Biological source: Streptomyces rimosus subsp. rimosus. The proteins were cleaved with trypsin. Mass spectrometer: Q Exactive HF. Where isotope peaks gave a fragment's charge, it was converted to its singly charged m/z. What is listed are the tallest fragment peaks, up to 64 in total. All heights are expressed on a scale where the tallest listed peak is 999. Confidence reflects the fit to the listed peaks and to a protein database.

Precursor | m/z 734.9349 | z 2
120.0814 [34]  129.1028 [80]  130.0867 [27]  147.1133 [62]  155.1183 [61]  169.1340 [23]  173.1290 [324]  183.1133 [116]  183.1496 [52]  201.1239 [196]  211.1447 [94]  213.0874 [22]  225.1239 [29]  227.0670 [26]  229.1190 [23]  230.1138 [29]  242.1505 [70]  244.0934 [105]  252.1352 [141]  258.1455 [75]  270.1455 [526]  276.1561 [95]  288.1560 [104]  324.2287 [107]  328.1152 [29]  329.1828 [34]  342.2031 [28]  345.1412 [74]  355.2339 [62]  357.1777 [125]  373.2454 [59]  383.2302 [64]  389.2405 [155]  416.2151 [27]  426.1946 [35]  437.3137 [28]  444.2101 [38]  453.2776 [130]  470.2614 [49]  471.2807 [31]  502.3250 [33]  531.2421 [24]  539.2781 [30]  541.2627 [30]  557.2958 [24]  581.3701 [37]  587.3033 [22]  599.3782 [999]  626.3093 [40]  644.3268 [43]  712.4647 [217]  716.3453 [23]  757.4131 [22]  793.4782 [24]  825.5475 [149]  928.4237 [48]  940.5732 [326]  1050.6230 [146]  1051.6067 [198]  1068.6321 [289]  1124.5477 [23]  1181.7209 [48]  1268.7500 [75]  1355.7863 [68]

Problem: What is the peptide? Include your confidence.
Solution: ISSIQDLLPLLEK
Est. probability: 99%

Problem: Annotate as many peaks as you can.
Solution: y1-H2O 129.1028, y1-NH3 130.0867, y1 147.1133, a2 173.1290, b2-H2O 183.1133, internal-LP-CO 183.1496, b2 201.1239, internal-LP 211.1447, internal-DL 229.1190, internal-IQ 242.1505, internal-QD 244.0934, y2-H2O 258.1455, b3-H2O 270.1455, y2 276.1561, b3 288.1560, internal-LLP 324.2287, internal-SIQ 329.1828, internal-DLL 342.2031, internal-IQD 357.1777, b4-H2O 383.2302, y3 389.2405, internal-SSIQ 416.2151, internal-LLPL 437.3137, internal-SIQD 444.2101, internal-IQDL 470.2614, y4 502.3250, y5-H2O 581.3701, y5 599.3782, b6 644.3268, y6 712.4647, b7 757.4131, y7 825.5475, y8 940.5732, y9-H2O 1050.6230, y9-NH3 1051.6067, y9 1068.6321, y10 1181.7209, y11 1268.7500, y12 1355.7863